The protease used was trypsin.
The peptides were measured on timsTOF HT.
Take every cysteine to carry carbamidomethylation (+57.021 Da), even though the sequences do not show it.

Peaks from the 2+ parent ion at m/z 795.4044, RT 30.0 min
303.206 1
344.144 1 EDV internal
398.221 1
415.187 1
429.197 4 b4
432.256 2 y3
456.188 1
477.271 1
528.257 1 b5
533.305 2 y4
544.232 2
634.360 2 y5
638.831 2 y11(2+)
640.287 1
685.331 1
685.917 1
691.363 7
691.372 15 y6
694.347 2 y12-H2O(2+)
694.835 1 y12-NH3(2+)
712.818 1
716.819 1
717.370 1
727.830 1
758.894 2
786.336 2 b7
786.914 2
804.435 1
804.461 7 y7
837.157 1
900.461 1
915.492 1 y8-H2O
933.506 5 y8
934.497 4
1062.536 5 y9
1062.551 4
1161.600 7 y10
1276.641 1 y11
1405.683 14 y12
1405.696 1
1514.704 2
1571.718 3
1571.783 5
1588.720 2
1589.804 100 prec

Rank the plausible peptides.
ALEDVEEIGTTEKR
Match confidence: confident
Next best: n/a

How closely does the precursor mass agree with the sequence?
Since the calculated m/z is 795.4045, the error works out to -0.1 ppm.

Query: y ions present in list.
y3, y4, y5, y6, y7, y8, y9, y10, y11 and y12.

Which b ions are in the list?
b4, b5 and b7.